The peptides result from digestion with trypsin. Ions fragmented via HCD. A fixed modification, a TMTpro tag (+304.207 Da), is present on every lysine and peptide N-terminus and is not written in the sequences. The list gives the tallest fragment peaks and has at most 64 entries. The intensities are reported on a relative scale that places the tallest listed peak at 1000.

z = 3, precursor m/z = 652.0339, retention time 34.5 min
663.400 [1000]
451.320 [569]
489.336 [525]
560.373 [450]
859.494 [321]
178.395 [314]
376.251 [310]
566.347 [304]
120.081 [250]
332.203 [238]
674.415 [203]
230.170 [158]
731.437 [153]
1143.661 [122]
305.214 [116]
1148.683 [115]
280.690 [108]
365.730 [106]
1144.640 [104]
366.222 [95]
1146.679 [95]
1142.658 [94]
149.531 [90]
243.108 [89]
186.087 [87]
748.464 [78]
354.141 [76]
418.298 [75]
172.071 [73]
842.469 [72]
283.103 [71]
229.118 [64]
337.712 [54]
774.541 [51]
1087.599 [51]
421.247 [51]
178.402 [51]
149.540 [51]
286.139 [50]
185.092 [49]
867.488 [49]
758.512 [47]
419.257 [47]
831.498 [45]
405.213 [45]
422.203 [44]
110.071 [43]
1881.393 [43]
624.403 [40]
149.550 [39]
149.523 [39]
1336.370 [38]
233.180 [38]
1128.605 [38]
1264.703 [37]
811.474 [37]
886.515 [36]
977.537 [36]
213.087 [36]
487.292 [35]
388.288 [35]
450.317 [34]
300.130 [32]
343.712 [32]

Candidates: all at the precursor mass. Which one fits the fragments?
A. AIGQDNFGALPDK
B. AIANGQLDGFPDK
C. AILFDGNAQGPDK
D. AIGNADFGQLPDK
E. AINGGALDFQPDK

Which one? B, AIANGQLDGFPDK.

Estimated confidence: 0.99
Peak labels: 451.320: y1 | 566.347: y2 | 663.400: y3 | 332.203: y3++ | 867.488: y5 | 376.251: b1 | 489.336: b2 | 560.373: b3 | 674.415: b4 | 731.437: b5 | 859.494: b6 | 1087.599: b8 | 842.469: b6-NH3 | 831.498: a6 | 172.071: int. NG | 185.092: int. PD-CO | 186.087: int. AN | 213.087: int. PD | 229.118: int. LD | 243.108: int. ANG | 286.139: int. LDG | 300.130: int. NGQ | 120.081: imm F | 305.214: cleaved tag